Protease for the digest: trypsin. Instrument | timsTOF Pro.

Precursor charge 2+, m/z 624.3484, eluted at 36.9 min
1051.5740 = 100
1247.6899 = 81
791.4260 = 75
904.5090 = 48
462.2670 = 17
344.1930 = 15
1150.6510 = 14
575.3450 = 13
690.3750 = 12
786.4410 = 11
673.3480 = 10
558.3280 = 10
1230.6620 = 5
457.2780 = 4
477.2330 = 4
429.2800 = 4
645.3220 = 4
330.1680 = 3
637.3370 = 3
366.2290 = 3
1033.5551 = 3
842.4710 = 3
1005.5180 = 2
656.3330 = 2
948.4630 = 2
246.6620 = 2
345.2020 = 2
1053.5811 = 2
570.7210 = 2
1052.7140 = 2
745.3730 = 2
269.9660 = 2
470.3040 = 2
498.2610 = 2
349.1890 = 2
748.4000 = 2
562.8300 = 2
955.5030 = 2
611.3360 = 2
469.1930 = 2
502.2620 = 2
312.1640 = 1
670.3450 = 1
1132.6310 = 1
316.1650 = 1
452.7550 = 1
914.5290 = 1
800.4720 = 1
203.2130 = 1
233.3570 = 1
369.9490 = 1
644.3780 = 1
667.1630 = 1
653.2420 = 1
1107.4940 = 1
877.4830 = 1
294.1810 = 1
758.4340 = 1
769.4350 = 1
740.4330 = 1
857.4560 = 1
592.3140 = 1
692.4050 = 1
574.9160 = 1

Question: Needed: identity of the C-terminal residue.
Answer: Lysine (K).

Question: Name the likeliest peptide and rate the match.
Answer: PVFITDIPAFK
Match probability: 0.99

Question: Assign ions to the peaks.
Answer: 294.1810 is y2 | 316.1650 is int. PAF | 344.1930 is b3 | 429.2800 is a4 | 452.7550 is y8++ | 457.2780 is b4 | 462.2670 is y4 | 477.2330 is int. FITD | 558.3280 is b5 | 575.3450 is y5 | 673.3480 is b6 | 690.3750 is y6 | 758.4340 is a7 | 786.4410 is b7 | 791.4260 is y7 | 904.5090 is y8 | 1033.5551 is y9-H2O | 1051.5740 is y9 | 1132.6310 is y10-H2O | 1150.6510 is y10 | 1247.6899 is precursor

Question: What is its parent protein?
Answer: Uncharacterized protein (PDIGIT_LOCUS2933, A0A9W4U6G5), residues 1176 to 1186.

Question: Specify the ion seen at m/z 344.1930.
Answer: The identity of the m/z 344.1930 peak is b3: the first 3 residues (PVF), charge 1+.